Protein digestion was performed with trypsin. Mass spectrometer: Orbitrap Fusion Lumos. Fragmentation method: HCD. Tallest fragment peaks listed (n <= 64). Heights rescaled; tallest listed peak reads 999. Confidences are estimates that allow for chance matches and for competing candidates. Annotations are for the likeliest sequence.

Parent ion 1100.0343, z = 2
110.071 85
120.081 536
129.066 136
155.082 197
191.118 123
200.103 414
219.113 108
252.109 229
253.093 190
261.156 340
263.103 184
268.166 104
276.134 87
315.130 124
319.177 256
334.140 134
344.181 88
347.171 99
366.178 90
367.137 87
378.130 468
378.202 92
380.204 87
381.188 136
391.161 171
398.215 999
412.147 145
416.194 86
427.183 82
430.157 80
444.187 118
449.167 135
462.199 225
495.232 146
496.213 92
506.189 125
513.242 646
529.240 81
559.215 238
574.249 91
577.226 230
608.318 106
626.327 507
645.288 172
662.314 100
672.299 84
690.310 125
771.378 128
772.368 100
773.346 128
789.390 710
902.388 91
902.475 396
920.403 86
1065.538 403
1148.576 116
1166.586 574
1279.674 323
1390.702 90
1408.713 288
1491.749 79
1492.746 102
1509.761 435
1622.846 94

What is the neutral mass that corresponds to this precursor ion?
It comes to 2198.054 Da, via (m/z − 1.00728) × 2.

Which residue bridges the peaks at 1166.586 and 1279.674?
The spacing of 113.088 matches leucine or isoleucine (L/I), whose residue mass is 113.084.

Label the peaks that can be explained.
261.16 y2 +NK
398.22 y3 +H
513.24 y4 +D
626.33 y5 +L
789.39 y6 +Y
902.48 y7 +L
1065.54 y8 +Y
1166.59 y9 +T
1279.67 y10 +L
1408.71 y11 +E
1509.76 y12 +T
1622.85 y13 +L
129.07 b2 +AG
200.10 b3 +A
347.17 b4 +F
462.20 b5 +D
577.23 b6 +D
690.31 b7 +L
920.40 b9 +TE
380.20 y3-H2O
381.19 y3-NH3
495.23 y4-H2O
496.21 y4-NH3
608.32 y5-H2O
771.38 y6-H2O
772.37 y6-NH3
1148.58 y9-H2O
1390.70 y11-H2O
1491.75 y12-H2O
1492.75 y12-NH3
444.19 b5-H2O
559.22 b6-H2O
672.30 b7-H2O
773.35 b8-H2O
902.39 b9-H2O
319.18 a4
662.31 a7
191.12 int AF-CO
219.11 int AF
252.11 int HN
253.09 int DH
263.10 int FD
276.13 int GAF
334.14 int AFD
344.18 int LTE
366.18 int LDH
367.14 int DHN
378.13 int FDD
378.20 int LTY
391.16 int GAFD
449.17 int AFDD
529.24 int YLDH
110.07 immonium H
120.08 immonium F

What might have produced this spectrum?
AGAFDDLTELTYLYLDHNK
Certainty: 0.99

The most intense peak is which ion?
m/z 398.215 is identified as y3, representing the last 3 residues (HNK), charge 1+.

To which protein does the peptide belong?
Chondroadherin (CHAD, O15335), residues 116 to 134.

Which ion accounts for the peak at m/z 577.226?
That peak, m/z 577.226, is b6: the first 6 residues (AGAFDD), charge 1+.